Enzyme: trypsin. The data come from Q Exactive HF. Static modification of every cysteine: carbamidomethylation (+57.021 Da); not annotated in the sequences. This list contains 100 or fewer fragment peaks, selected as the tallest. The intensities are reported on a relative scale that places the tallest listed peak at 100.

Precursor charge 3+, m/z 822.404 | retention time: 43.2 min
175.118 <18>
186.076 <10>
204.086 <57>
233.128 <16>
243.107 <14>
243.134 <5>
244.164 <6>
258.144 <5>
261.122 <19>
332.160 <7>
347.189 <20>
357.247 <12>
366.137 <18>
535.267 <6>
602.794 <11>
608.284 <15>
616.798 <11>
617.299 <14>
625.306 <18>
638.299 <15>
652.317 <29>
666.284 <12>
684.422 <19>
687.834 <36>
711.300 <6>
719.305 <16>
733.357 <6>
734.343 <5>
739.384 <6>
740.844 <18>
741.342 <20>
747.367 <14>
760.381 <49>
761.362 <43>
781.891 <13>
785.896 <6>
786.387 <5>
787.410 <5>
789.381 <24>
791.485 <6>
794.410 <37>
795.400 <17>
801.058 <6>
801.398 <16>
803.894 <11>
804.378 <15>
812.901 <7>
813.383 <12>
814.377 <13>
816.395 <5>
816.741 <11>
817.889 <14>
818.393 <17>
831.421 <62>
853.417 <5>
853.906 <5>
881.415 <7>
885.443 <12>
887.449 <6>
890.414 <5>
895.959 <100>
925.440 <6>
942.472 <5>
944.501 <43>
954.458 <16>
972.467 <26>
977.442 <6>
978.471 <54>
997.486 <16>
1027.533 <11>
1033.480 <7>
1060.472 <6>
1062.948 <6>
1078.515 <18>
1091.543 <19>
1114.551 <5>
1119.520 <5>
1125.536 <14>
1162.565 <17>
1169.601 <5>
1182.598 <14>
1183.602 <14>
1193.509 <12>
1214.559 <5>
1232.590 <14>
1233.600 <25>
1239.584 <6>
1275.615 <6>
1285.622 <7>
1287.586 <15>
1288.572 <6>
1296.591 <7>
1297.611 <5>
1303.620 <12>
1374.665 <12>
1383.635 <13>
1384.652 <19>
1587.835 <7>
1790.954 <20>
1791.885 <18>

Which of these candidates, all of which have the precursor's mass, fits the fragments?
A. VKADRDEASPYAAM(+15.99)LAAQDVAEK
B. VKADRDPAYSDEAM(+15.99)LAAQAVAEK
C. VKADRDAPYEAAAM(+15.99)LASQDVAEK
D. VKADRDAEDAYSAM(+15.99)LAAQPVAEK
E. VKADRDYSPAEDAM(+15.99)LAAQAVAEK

Answer: A (VKADRDEASPYAAM(+15.99)LAAQDVAEK).

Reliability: 0.99
Fragment assignments: 347.189 [y3], 760.381 [y7], 831.421 [y8], 944.501 [y9], 1091.543 [y10], 1162.565 [y11], 1233.600 [y12], 747.367 [y14(2+)], 1119.520 [y21(2+)], 789.381 [y22(3+)], 885.443 [b8], 972.467 [b9], 535.267 [b10(2+)], 1232.590 [b11], 616.798 [b11(2+)], 1303.620 [b12], 652.317 [b12(2+)], 1374.665 [b13], 687.834 [b13(2+)], 761.362 [b14(2+)], 817.889 [b15(2+)], 853.417 [b16(2+)], 258.144 [y2-18], 1027.533 [y10-64], 781.891 [y15-18(2+)], 954.458 [b9-18], 1214.559 [b11-18], 608.284 [b11-17(2+)], 1285.622 [b12-18], 816.395 [prec-18(3+)], 332.160 [internal-PYA], 617.299 [b11(2+)+i], 818.393 [b15(2+)+i]
Looks chimeric with: YPSGNFPSSVGSTTDK (2+), giving 261.122 [b2], 666.284 [b6], 881.415 [y9], 978.471 [y10], 1125.536 [y11], 1239.584 [y12], 1383.635 [y14]